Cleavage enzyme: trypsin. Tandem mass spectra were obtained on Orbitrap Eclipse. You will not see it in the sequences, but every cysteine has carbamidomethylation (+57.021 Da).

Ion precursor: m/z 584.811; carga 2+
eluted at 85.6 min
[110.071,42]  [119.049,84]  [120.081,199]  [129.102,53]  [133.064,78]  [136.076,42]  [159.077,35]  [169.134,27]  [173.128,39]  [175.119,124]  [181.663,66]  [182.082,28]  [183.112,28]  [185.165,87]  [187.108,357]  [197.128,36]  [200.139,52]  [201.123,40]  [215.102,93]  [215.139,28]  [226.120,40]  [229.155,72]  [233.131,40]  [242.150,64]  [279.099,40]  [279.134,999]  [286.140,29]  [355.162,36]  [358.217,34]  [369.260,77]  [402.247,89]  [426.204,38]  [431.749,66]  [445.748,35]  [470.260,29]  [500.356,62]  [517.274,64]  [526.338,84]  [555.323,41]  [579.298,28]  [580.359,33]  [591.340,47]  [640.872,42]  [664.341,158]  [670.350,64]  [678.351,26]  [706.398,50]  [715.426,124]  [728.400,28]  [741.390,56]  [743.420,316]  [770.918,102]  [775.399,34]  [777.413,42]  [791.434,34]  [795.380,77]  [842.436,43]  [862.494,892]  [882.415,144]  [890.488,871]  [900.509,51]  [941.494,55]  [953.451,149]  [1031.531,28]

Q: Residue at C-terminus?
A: Tyrosine (Y)

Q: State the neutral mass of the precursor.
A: 1167.607 Da, obtained as 2 × (m/z − 1.00728).

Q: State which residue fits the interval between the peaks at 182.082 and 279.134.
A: Gap 97.052: proline (P), residue mass 97.053.

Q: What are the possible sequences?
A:
1) VLRPGGYFPY (very high, 98%)

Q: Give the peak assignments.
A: y1 at 182.082, y2 at 279.134, y3 at 426.204, b3 at 369.260, b6 at 580.359, b7 at 743.420, b8 at 890.488, b8++ at 445.748, a2 at 185.165, a7 at 715.426, a8 at 862.494, F immonium at 120.081, Y immonium at 136.076

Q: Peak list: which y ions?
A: y1, y2 and y3.

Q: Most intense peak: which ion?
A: m/z 279.134 corresponds to y2, i.e. the last 2 residues (PY), charge 1+.